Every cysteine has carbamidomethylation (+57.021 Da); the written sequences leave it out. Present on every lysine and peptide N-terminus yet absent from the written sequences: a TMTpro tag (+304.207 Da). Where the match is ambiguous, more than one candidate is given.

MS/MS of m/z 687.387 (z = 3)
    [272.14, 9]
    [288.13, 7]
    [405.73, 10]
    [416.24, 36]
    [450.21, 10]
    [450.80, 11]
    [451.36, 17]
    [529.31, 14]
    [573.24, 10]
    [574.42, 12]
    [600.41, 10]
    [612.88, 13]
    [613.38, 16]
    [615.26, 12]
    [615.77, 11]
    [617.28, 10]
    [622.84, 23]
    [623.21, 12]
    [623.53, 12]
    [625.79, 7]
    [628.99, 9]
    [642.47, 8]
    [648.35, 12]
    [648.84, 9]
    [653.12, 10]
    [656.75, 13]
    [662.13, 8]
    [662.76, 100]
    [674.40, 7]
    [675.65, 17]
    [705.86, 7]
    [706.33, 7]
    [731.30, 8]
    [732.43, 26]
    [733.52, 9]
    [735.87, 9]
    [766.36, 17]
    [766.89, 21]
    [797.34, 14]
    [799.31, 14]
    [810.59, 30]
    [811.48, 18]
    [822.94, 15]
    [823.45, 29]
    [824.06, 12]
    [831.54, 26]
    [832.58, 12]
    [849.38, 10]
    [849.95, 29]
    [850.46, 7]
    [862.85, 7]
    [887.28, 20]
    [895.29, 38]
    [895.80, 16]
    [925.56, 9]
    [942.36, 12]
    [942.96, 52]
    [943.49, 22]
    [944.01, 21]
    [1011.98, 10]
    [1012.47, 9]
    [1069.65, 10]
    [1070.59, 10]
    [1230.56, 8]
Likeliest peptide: GVTGIVCGSDPLALGAIR
Posterior probability: 99%
Calculated monoisotopic mass: 2059.1421 Da
Share of listed intensity explained: 37%
Bond coverage: 13 of 17
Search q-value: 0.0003
Protein match: Putative LacI-family transcriptional regulatory protein (KY5_7917, A0A291QNA6)
What each peak is: y2 at 288.13 | y8++ at 405.73 | y4 at 416.24 | y5 at 529.31 | y6 at 600.41 | y12++ at 615.26 | b10++ at 625.79 | b11++ at 674.40 | b12++ at 731.30 | b5 at 732.43 | b5 iso1 at 733.52 | b13++ at 766.89 | y8 at 810.59 | y8 iso1 at 811.48 | b14++ at 823.45 | b6 at 831.54 | b6 iso1 at 832.58 | y17++ at 849.95 | b16++ at 887.28 | y9 at 925.56 | b17++ at 943.49 | y10 at 1012.47 | y11 at 1069.65

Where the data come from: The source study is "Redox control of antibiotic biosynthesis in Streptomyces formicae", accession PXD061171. The sample analysed here came from Streptomyces formicae. Sample conditions: material: whole-cell biomass; medium: SFM agar; time: 5 days growth. Digested with trypsin. Instrument: Orbitrap Eclipse (fragmentation by CID). Fragment m/z values are accurate only to about 0.5.